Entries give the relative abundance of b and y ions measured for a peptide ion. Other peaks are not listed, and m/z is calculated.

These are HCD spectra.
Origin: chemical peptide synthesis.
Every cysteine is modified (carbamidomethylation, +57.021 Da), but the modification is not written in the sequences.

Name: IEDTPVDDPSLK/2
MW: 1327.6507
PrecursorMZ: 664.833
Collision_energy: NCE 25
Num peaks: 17
147.11 20 y1
243.13 440 b2
358.16 200 b3
435.73 150 y8++
444.28 320 y4
459.21 280 b4
486.26 50 y9++
559.31 60 y5
608.29 10 y11++
655.33 10 b6
674.34 80 y6
773.40 40 y7
870.46 999 y8
885.38 30 b8
971.50 140 y9
1086.53 559 y10
1215.57 100 y11

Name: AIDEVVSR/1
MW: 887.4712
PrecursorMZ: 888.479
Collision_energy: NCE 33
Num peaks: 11
175.12 270 y1
185.13 40 b2
262.15 90 y2
300.16 130 b3
361.22 50 y3
429.20 380 b4
460.29 320 y4
528.27 250 b5
589.33 999 y5
627.33 60 b6
704.36 50 y6

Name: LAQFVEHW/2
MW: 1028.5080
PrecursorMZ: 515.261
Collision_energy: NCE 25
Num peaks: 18
185.13 689 b2
205.10 270 y1
285.64 70 y4++
313.19 400 b3
342.16 330 y2
359.17 30 y5++
413.22 10 b7++
423.20 470 y6++
458.72 80 y7++
460.26 80 b4
471.20 380 y3
559.32 30 b5
570.27 460 y4
688.37 20 b6
717.34 999 y5
825.43 50 b7
845.39 619 y6
916.43 470 y7

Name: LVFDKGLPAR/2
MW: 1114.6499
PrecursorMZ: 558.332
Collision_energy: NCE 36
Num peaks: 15
175.12 200 y1
213.16 400 b2
246.16 40 y2
321.21 240 y6++
343.21 310 y3
378.72 160 y7++
452.26 450 y8++
456.29 120 y4
501.79 160 y9++
513.31 999 y5
641.41 769 y6
660.37 30 b6
756.44 539 y7
903.50 969 y8
1002.57 70 y9

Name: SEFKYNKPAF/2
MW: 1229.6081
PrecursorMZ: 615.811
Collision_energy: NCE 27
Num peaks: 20
166.09 609 y1
217.08 749 b2
237.12 80 y2
334.18 789 y3
364.15 190 b3
434.24 240 y7++
462.27 160 y4
492.25 120 b4
497.75 110 b8++
507.77 999 y8++
533.27 290 b9++
572.30 70 y9++
576.31 250 y5
655.31 200 b5
739.38 699 y6
769.35 210 b6
867.47 310 y7
897.45 340 b7
1014.54 320 y8
1065.54 140 b9

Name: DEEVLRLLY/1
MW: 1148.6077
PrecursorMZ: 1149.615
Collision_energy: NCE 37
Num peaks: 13
245.08 480 b2
295.17 20 y2
374.12 999 b3
473.19 430 b4
564.35 60 y4
586.27 70 b5
677.43 40 y5
742.37 250 b6
776.50 130 y6
855.46 50 b7
905.55 140 y7
968.54 50 b8
1034.59 290 y8

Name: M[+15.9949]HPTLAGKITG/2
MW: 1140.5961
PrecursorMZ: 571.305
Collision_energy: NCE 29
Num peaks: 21
177.09 210 y2
285.10 999 b2
290.17 100 y3
382.15 30 b3
418.27 30 y4
426.72 150 b8++
429.26 60 y9++
475.29 100 y5
483.20 20 b4
483.27 509 b9++
497.79 60 y10++
533.79 230 b10++
546.32 70 y6
596.29 100 b5
659.41 40 y7
667.32 220 b6
724.34 210 b7
760.46 50 y8
852.44 250 b8
857.51 879 y9
965.52 50 b9